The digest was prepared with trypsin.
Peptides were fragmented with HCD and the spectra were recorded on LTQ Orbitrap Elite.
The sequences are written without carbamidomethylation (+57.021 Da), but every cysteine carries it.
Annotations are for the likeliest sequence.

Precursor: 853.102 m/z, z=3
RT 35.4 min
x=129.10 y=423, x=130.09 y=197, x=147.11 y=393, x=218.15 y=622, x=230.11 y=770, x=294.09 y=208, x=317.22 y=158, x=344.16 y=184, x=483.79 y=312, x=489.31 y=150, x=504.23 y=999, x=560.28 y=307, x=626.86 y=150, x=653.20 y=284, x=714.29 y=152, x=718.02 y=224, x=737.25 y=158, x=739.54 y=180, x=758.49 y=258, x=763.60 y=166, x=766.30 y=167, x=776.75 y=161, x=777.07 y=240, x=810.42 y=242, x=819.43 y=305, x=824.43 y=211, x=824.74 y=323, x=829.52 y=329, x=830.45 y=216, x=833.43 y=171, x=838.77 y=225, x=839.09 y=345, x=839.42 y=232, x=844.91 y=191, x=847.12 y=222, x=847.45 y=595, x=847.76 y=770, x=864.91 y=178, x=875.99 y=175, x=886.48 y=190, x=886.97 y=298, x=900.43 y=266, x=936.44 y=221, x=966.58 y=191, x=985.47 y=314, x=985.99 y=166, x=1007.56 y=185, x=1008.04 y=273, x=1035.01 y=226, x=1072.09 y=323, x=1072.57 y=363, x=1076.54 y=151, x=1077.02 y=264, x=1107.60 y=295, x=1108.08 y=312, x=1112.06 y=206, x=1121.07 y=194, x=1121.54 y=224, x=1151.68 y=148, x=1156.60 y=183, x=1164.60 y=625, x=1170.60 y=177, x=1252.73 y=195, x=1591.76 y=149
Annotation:
ion	m/z
y1-H2O+	129.10
y1-NH3+	130.09
y1+	147.11
y2+	218.15
b2+	230.11
y3+	317.22
b3+	344.16
y10++	483.79
y5+	489.31
y14++	626.86
y8+	758.49
y17-NH3++	810.42
y24+++	819.43
y9+	829.52
precursor-H2O+++	847.12
precursor-NH3+++	847.45
b16++	864.91
b17++	900.43
y10+	966.58
b19++	985.47
y20++	1007.56
b20++	1035.01
y21++	1072.09
b21-H2O++	1076.54
b21-NH3++	1077.02
y22++	1107.60
b22-H2O++	1112.06
b22++	1121.07
y13+	1151.68
y23++	1164.60
b23++	1170.60
y14+	1252.73
b15+	1591.76
Top hit: TQNAEEIIQQQTGGAHAAVVTAVAK with a sodium ion in place of a proton (+21.982 Da) (unlocalised) [90%]